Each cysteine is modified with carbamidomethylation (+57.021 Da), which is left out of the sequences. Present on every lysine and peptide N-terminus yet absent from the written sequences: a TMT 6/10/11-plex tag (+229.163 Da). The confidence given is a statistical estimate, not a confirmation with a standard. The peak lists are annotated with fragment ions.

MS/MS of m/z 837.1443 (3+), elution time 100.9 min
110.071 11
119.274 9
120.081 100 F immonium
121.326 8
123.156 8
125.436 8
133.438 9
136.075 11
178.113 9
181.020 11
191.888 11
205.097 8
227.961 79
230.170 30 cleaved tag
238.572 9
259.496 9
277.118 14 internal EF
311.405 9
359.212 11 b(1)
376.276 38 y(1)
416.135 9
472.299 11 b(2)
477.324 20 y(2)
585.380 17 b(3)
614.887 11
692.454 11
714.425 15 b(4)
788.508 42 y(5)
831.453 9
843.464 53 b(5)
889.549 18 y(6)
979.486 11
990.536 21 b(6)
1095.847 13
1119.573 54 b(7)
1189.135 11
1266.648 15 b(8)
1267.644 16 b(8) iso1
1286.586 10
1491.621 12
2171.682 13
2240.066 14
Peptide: EILEEFEFIQITPTLTK
Match probability: 99%
Lower-ranked matches: none close
Mods: only the fixed ones
Chemical formula: C112[13C]8H191N21[15N]2O34
Monoisotopic mass: 2508.4133 Da
Share of listed intensity explained: 59%
Bonds covered: 12 of 16
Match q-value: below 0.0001
Organism: Drosophila melanogaster
Residues whose order the peaks leave open: I9-I11, P13-L15

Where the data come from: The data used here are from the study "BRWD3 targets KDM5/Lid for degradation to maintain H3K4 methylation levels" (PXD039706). Derived from Drosophila melanogaster. Experimental condition: material: embryos; time: 18-24 h after egg laying; extract: anti-HA immunoprecipitation; mixed conditions: BRWD3-HA IP and Oregon-R control IP, 3 replicates each. Proteins were proteolysed with trypsin. How were the spectra acquired? On Orbitrap Fusion, using HCD.